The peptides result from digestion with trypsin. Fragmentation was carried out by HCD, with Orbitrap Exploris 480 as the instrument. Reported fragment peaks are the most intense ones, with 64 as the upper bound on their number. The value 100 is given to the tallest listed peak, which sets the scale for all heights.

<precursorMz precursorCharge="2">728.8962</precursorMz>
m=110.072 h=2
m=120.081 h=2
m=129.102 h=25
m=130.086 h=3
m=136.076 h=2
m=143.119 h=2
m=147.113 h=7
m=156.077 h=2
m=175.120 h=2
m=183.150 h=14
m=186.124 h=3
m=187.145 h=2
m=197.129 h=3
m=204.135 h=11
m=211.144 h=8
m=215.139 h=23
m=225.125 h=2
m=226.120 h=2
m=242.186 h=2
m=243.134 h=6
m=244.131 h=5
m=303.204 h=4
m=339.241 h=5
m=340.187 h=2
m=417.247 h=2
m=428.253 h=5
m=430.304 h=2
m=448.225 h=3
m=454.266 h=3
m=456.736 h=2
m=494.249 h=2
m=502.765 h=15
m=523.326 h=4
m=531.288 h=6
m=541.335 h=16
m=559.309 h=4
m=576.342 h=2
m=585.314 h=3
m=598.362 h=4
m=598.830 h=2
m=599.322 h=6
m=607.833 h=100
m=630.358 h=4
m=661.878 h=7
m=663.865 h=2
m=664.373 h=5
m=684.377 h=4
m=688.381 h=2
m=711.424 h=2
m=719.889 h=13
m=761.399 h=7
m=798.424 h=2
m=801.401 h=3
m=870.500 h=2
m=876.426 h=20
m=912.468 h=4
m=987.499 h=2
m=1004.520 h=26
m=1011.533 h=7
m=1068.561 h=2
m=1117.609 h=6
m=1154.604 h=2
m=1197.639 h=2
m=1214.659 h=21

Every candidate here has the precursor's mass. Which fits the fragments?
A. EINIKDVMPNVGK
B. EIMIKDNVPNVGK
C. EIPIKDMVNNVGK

Candidate C, EIPIKDMVNNVGK. b and y ions matched: 10 for A, 9 for B and 17 for C.

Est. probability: 0.99
Ion assignments: 129.102 y1-H2O, 130.086 y1-NH3, 147.113 y1, 183.150 internal-IP-CO, 186.124 y2-H2O, 204.135 y2, 211.144 internal-IP, 215.139 a2, 225.125 b2-H2O, 242.186 internal-IK, 243.134 b2, 244.131 internal-KD, 303.204 y3, 339.241 internal-PIK, 340.187 b3, 417.247 y4, 454.266 internal-PIKD, 494.249 y9-NH3^2, 502.765 y9^2, 531.288 y5, 559.309 y10^2, 598.830 y11-H2O^2, 599.322 y11-NH3^2, 607.833 y11^2, 630.358 y6, 664.373 y12^2, 684.377 internal-PIKDMV, 719.889 p-H2O^2, 761.399 y7, 876.426 y8, 987.499 y9-NH3, 1004.520 y9, 1117.609 y10, 1197.639 y11-NH3, 1214.659 y11